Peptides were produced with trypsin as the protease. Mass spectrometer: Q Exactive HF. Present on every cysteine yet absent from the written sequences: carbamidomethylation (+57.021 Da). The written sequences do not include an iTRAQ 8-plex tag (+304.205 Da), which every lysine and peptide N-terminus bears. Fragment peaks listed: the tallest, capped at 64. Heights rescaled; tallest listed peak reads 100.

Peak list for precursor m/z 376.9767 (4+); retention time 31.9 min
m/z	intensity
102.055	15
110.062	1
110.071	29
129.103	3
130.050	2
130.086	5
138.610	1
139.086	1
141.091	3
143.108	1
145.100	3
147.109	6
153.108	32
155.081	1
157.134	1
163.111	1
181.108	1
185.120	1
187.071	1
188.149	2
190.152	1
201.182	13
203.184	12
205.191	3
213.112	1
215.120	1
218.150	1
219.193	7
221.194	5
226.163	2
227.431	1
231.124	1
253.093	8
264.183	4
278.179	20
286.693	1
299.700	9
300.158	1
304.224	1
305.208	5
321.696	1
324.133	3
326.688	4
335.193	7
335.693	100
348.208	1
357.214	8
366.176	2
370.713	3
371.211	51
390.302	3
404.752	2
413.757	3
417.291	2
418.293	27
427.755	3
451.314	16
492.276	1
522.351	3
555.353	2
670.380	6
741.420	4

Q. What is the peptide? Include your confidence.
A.
  LHDALEAK (confidence 0.99)

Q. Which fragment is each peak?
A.
immonium E 102.06
immonium H 110.07
internal DA 187.07
y1++ 226.16
internal HD 253.09
b2++ 278.18
cleaved tag 305.21
b3-H2O++ 326.69
b3++ 335.69
b4++ 371.21
a1 390.30
b1 418.29
b5++ 427.76
y1 451.31
b6++ 492.28
y2 522.35
b2 555.35
b3 670.38
b4 741.42